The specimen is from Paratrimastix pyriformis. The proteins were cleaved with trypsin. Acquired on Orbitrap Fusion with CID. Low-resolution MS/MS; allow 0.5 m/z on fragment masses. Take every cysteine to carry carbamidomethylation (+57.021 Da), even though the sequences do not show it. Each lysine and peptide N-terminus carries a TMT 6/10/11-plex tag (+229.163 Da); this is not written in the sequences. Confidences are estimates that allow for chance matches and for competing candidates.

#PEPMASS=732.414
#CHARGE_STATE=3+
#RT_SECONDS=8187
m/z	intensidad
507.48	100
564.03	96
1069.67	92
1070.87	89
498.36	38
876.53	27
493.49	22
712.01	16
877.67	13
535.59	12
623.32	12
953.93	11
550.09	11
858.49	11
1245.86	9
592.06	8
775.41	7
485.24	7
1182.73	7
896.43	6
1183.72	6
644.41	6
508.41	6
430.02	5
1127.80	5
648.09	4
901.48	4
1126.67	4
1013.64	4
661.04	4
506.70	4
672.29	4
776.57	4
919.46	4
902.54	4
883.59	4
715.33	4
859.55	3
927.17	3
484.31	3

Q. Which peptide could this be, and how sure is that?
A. LMAVMTHLPATQLEALAR 99%

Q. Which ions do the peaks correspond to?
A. b(7)^2 (507.48), y(10)^2 (535.59), b(8)^2 (564.03), y(11)^2 (592.06), b(4) (644.41), b(10)^2 (648.09), y(6) (672.29), b(5) (775.41), b(6)-18 (858.49), b(6)-18 M+1 (859.55), b(6) (876.53), b(6) M+1 (877.67), y(8) (901.48), y(17)^2 (927.17), b(7) (1013.64), y(10) (1069.67), b(8) (1126.67), y(11) (1182.73), y(11) M+1 (1183.72)